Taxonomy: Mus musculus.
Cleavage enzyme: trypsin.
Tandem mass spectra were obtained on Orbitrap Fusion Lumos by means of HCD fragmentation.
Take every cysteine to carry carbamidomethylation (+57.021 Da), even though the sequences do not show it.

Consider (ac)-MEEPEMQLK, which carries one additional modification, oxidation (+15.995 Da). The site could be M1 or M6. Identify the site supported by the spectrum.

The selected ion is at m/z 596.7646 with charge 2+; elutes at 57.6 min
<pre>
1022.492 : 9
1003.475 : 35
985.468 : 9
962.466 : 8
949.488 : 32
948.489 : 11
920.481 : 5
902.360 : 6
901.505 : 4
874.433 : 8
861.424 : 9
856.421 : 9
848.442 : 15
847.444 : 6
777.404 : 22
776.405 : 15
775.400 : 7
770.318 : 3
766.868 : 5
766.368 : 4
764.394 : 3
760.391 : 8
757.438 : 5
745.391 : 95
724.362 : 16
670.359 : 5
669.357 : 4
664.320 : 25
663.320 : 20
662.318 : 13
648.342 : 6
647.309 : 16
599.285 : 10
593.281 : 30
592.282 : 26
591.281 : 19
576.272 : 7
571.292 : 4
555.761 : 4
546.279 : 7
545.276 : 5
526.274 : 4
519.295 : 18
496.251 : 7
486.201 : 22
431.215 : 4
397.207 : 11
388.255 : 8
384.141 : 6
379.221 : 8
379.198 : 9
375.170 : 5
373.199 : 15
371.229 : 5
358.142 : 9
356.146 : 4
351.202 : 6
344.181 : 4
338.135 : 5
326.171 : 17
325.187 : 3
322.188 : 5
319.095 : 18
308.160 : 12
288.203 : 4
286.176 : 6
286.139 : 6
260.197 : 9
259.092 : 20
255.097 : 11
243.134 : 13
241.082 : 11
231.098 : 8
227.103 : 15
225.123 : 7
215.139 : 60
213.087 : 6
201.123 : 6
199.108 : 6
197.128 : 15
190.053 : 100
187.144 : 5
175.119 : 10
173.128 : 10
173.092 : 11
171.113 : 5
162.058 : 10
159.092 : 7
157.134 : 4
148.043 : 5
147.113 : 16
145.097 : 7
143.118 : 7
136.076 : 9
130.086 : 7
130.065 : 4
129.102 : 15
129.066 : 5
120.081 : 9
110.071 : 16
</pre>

The modification is located at M1, i.e. (ac)-M(ox)EEPEMQLK. Supporting ion data: b_1 at 190.053, y_6 at 745.391 and y_8 at 1003.475. Fit: M1, not M6.

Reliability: near certain
Annotated peaks:
m/z 147.11: y_1
m/z 260.20: y_2
m/z 388.26: y_3
m/z 519.30: y_4
m/z 648.34: y_5
m/z 745.39: y_6
m/z 373.20: y_6^2
m/z 874.43: y_7
m/z 1003.48: y_8
m/z 190.05: b_1
m/z 319.10: b_2
m/z 129.10: y_1-H2O
m/z 130.09: y_1-NH3
m/z 371.23: y_3-NH3
m/z 856.42: y_7-H2O
m/z 985.47: y_8-H2O
m/z 255.10: b_2-CH4SO
m/z 384.14: b_3-CH4SO
m/z 162.06: a_1
m/z 338.14: EEP-H2O internal
m/z 356.15: EEP internal
m/z 358.14: PEM internal
m/z 486.20: PEMQ internal
m/z 599.29: PEMQL internal